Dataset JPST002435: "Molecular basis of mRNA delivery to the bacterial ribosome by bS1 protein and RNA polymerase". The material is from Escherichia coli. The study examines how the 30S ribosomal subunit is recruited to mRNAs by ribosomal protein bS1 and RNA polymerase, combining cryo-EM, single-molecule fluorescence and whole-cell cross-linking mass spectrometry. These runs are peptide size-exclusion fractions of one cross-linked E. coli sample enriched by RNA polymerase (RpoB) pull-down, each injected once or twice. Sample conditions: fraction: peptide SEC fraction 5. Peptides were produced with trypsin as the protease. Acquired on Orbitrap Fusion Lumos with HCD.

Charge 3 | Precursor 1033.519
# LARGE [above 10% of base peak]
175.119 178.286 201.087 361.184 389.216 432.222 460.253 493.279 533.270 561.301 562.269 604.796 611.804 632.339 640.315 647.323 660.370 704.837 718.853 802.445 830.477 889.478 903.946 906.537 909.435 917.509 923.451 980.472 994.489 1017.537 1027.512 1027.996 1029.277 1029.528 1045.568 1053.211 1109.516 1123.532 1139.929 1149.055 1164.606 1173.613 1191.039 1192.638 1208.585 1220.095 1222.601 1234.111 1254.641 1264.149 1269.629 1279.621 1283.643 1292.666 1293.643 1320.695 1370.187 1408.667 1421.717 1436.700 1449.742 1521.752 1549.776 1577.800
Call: HEIISE[Methyl]AEAEVAE[Methyl]IQEQFQSGLVTAGER
Match probability: 30%
Other contenders: HEIISEAE[Methyl]AEVAE[Methyl]IQEQFQSGLVTAGER - 30%; HEIISEAEAE[Methyl]VAE[Methyl]IQEQFQSGLVTAGER - 30%
Protein's organism: Escherichia coli
Matched peaks (first sequence): y(1) = 175.119; AE internal = 201.087; y(3) = 361.184; y(4) = 432.222; b(4) = 493.279; y(5) = 533.270; b(10) 2+ = 562.269; b(11) 2+ = 611.804; y(6) = 632.339; b(12) 2+ = 647.323; b(13) 2+ = 718.853; y(8) = 802.445; y(9) = 889.478; b(16) 2+ = 903.946; b(8) = 923.451; b(9) = 994.489; y(10) = 1017.537; parent-H2O 3+ = 1027.512; b(10) = 1123.532; b(20) 2+ = 1149.055; y(11) = 1164.606; b(11) = 1222.601; b(22) 2+ = 1234.111; b(23) 2+ = 1283.643; y(12) = 1292.666; b(12) = 1293.643; y(13) = 1421.717; b(13) = 1436.700; b(14) = 1549.776